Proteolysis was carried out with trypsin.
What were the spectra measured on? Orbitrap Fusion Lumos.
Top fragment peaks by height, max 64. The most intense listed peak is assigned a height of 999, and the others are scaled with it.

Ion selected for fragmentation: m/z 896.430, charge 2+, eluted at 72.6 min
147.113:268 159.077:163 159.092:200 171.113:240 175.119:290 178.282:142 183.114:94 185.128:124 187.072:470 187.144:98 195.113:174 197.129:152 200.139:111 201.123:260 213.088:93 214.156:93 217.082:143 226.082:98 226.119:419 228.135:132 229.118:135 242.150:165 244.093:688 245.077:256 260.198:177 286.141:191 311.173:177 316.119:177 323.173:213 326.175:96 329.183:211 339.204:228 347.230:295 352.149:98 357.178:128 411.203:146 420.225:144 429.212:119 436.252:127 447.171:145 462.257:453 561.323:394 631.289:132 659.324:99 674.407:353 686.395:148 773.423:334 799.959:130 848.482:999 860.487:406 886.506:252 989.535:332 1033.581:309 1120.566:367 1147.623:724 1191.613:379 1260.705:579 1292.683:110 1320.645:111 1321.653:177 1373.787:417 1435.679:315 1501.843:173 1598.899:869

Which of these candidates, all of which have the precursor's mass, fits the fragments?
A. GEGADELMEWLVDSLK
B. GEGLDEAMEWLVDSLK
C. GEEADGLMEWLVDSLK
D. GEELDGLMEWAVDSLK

B fits best. Matches among the b and y ions: 11 for A, 15 for B, 11 for C and 8 for D.

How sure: almost certain
Assigned peaks: b(3) 244.093 | b(2) 187.072 | y(4) 462.257 | y(7) 860.487 | y(5) 561.323 | y(10) 1191.613 | y(9) 1120.566 | y(6) 674.407 | y(8) 989.535 | y(12) 1435.679 | y(3) 347.230 | y(1) 147.113 | a(4) 329.183 | Imm-W 159.092 | internal GLD 286.141 | y(2) 260.198 | y(11) 13C 1321.653 | a(2) 159.077 | internal EWL-H2O 411.203 | internal MEW 447.171 | b(4) 357.178 | internal EWL 429.212 | y(11) 1320.645 | b(3)-H2O 226.082